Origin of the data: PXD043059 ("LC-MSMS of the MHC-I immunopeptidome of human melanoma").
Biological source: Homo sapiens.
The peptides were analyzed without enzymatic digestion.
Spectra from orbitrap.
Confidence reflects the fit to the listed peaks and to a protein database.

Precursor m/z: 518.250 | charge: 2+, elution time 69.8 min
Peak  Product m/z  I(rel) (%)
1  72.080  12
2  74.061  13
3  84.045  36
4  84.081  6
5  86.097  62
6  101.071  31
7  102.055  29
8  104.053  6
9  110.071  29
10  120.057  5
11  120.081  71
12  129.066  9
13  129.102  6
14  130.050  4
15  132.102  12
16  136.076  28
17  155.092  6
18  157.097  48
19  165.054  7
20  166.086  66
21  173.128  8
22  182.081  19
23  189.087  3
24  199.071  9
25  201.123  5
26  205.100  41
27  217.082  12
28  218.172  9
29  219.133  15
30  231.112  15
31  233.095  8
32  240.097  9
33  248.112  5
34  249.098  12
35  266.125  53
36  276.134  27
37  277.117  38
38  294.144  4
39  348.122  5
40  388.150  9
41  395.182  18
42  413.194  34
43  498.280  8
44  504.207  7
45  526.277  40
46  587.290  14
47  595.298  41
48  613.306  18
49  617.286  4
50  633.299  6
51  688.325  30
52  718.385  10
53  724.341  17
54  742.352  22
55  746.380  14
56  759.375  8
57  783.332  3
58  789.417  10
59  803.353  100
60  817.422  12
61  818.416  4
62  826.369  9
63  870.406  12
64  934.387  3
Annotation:
- y1, 166.086
- y2, 294.144
- b2, 266.125
- b3, 413.194
- b4, 526.277
- b5, 613.306
- b6, 742.352
- b7, 870.406
- y2-H2O, 276.134
- y2-NH3, 277.117
- b2-H2O, 248.112
- b2-NH3, 249.098
- b3-H2O, 395.182
- b5-H2O, 595.298
- b6-H2O, 724.341
- a4, 498.280
- int LS-CO, 173.128
- int SE-CO, 189.087
- int SE-H2O, 199.071
- int LS, 201.123
- int SE, 217.082
- imm E-H2O, 84.045
- imm L/I, 86.097
- imm Q, 101.071
- imm E, 102.055
- imm H, 110.071
- imm F, 120.081
ID: HQFLSEQF
Match confidence: secure
Modified residues: none | Molecular formula: C48H66N12O14 | Backbone bonds with an ion: 6 of 7 | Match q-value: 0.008 | Organism: Homo sapiens | Observed mass: 1034.485 Da